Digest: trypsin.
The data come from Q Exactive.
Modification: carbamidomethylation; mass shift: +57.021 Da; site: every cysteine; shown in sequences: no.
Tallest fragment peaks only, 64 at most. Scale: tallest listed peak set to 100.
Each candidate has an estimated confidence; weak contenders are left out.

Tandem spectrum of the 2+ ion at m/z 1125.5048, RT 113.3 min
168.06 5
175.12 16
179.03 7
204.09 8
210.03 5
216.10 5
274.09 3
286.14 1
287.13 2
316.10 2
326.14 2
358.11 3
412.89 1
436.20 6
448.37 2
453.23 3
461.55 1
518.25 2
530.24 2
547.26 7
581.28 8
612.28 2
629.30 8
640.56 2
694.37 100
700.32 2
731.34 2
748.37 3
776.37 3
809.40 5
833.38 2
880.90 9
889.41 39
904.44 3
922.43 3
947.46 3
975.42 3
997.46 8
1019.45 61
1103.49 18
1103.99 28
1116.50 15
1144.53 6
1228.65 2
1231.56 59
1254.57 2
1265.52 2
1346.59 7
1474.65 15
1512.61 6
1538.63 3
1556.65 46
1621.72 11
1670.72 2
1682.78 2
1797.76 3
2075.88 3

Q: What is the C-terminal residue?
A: R (arginine).

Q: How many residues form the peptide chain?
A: 22 residues long.

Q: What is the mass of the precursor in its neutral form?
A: 2248.995 Da = 2 × (m/z − 1.00728).

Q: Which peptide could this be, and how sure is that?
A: {"TGGAADRFGADSFGMDLGAFMR": "high"}

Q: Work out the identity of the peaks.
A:
- 175.12: y1
- 453.23: y3
- 581.28: y5
- 694.37: y6
- 809.40: y7
- 997.46: y9
- 1144.53: y10
- 1231.56: y11
- 1346.59: y12
- 1474.65: y14
- 1621.72: y15
- 889.41: y16++
- 216.10: b3
- 287.13: b4
- 629.30: b7
- 776.37: b8
- 833.38: b9
- 904.44: b10
- 1019.45: b11
- 1556.65: b16
- 1797.76: b19
- 2075.88: b21
- 436.20: y3-NH3
- 922.43: y8-H2O
- 700.32: y13-H2O++
- 880.90: y16-NH3++
- 612.28: b7-NH3
- 1538.63: b16-H2O
- 748.37: a8
- 1116.50: p-H2O++
- 286.14: int. DLG